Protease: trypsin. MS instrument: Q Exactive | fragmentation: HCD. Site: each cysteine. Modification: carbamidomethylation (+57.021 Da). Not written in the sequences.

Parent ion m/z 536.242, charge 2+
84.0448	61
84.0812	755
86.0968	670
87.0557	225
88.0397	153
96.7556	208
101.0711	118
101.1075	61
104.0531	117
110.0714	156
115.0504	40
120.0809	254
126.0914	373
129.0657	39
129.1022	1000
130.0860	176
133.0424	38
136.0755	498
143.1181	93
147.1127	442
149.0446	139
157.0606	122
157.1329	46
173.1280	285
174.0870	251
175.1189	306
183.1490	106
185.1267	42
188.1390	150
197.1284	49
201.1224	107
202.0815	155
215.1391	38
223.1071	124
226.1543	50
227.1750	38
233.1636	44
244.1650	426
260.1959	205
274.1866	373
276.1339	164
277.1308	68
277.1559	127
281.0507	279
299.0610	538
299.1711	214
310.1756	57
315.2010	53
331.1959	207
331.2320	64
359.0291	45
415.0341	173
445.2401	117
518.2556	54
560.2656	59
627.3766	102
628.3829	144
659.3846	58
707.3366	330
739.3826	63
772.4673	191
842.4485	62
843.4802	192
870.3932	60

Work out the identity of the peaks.
imm K-NH3 (84.08) | a1 (87.06) | imm D (88.04) | imm K (101.11) | imm F (120.08) | y1-H2O (129.10) | y1-NH3 (130.09) | imm Y (136.08) | y1 (147.11) | a2 (174.09) | b2 (202.08) | y3 (331.20) | y4 (445.24) | y5 (560.27) | y6 (707.34) | y7 (870.39)

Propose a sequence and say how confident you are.
NSYFDNPSK
Estimated confidence: highly likely
Close rivals: NSYFDNSPK - less likely
The peaks leave doubt about the order of one residue pair.